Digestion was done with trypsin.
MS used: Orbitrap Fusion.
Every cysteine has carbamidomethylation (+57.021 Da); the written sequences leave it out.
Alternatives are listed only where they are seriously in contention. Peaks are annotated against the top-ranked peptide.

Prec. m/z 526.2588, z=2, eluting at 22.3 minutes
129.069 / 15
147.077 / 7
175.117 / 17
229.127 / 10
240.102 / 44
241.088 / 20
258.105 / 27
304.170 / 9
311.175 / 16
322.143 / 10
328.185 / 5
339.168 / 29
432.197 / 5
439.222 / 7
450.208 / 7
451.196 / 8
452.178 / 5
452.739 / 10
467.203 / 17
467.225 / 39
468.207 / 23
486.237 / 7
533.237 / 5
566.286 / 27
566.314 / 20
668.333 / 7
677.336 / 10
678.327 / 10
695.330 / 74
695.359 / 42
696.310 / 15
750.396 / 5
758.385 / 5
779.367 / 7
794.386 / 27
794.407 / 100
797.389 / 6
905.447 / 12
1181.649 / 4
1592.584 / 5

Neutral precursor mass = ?
Subtract 1.00728 from the m/z and multiply the result by 2: 1050.503 Da.

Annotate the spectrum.
175.117 -> y(1), 258.105 -> b(2), 328.185 -> internal VEV, 339.168 -> b(3)-H2O, 467.225 -> y(3), 468.207 -> b(4)-H2O, 566.286 -> y(4), 695.330 -> y(5), 794.407 -> y(6)

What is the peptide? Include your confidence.
EQVEVYER (prob. 99%)

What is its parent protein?
Protamine-2 (PRM2, P35301, Pongo pygmaeus), residues 39 to 46.

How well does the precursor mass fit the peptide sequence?
+4.6 ppm, based on a calculated m/z of 526.2564.